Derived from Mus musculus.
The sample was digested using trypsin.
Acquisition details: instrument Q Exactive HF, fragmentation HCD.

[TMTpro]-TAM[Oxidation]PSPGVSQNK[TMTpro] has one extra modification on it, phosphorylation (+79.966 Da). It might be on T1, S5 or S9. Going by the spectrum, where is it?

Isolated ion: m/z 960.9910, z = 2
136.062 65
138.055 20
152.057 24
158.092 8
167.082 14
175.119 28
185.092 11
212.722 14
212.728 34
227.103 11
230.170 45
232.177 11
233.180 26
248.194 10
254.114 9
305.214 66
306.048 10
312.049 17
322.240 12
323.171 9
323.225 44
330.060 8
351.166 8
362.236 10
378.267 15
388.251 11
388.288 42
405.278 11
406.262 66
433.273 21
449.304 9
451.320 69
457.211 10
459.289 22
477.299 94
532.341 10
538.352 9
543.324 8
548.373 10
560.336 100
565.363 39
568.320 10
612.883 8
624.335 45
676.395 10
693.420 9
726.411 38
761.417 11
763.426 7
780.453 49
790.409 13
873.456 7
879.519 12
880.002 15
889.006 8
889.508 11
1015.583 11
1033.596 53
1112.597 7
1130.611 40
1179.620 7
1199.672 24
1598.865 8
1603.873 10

It is on S5, making the peptide [TMTpro]-TAM[Oxidation]PS[Phospho]PGVSQNK[TMTpro]. The modification must be on S5, not on T1, to fit b1 at 406.262, b2 at 477.299 and b3 at 624.335. Looking at y4 at 780.453, y5 at 879.519 and y7 at 1033.596, the match is with S5, not with S9.

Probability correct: 99%
Identified fragments:
y1 451.32
y2 565.36
y3 693.42
y4 780.45
y5 879.52
y7 1033.60
b1 406.26
b2 477.30
b3 624.34
y3-NH3 676.40
y4-NH3 763.43
y7-H2O 1015.58
y9-H3PO4 1199.67
b2-H2O 459.29
b3-CH4SO 560.34
b5-H3PO4 790.41
a1 378.27
a2 449.30
cleaved tag 305.21